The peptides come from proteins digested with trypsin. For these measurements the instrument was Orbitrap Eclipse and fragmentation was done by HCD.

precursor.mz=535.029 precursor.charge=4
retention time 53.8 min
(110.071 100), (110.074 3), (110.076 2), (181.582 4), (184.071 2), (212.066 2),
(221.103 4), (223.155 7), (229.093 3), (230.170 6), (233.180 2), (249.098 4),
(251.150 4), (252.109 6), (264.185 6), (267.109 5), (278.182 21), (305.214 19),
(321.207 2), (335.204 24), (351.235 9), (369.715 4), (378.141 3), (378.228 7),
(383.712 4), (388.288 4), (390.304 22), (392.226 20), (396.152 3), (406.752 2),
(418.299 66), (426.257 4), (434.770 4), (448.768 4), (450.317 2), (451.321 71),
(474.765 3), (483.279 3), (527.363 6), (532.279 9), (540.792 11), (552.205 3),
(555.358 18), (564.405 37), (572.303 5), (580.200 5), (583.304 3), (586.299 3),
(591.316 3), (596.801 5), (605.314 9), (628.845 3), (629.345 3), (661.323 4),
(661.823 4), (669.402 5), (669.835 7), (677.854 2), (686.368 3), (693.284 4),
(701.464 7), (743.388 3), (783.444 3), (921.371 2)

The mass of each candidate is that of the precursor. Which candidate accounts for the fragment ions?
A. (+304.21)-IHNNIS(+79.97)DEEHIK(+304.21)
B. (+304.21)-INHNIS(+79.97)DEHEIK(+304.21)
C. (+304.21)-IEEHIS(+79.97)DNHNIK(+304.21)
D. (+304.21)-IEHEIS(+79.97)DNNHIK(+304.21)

A
Matching the b and y ions to the spectrum gives 12 for A, 8 for B, 3 for C and 5 for D.

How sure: very high, 99%
Fragment assignments: 110.07 immonium H; 223.16 int HI-CO; 229.09 int NN; 249.10 int EH-H2O; 251.15 int HI; 252.11 int HN; 267.11 int EH; 278.18 b2++; 305.21 tag ion; 335.20 b3++; 351.24 y3++; 378.14 int EEH-H2O; 383.71 b4-NH3++; 390.30 a1; 392.23 b4++; 396.15 int EEH; 406.75 y4-H2O++; 418.30 b1; 448.77 b5++; 451.32 y1; 483.28 b6-H3PO4++; 527.36 a2; 540.79 b7-H3PO4++; 555.36 b2; 564.41 y2; 572.30 y7-H3PO4++; 605.31 b8-H3PO4++; 628.85 y8-H3PO4++; 629.35 y8-H3PO4++ isotope; 669.40 b3; 669.84 b9-H3PO4++; 701.46 y3; 783.44 b4